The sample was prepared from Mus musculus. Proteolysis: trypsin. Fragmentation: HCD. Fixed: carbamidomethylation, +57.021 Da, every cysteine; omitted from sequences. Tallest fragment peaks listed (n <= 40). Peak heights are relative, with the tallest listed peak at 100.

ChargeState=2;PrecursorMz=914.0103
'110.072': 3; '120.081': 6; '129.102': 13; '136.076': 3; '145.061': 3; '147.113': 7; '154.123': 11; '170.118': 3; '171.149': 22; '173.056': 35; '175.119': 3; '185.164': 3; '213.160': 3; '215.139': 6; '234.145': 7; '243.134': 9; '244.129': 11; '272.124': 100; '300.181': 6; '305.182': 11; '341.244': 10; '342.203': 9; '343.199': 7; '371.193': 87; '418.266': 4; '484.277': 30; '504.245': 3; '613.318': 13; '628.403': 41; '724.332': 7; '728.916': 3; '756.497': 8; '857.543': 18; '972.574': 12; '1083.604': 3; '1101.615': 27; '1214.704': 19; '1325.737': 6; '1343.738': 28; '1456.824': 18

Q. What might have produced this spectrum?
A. {"(carb)-EVVIEIEDTKPLLASK": "very likely, 90%"}

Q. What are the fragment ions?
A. y1 +K = 147.113; y2 +S = 234.145; y3 +A = 305.182; y4 +L = 418.266; y6 +PL = 628.403; y7 +K = 756.497; y8 +T = 857.543; y9 +D = 972.574; y10 +E = 1101.615; y11 +I = 1214.704; y12 +E = 1343.738; y13 +I = 1456.824; y13++ = 728.916; b1 +(carb)-E = 173.056; b2 +V = 272.124; b3 +V = 371.193; b4 +I = 484.277; b5 +E = 613.318; y1-H2O = 129.102; y10-H2O = 1083.604; y12-H2O = 1325.737; a1 = 145.061; a2 = 244.129; a3 = 343.199; VI-CO internal = 185.164; VI internal = 213.160; IE-CO internal = 215.139; IE internal = 243.134; VIE internal = 342.203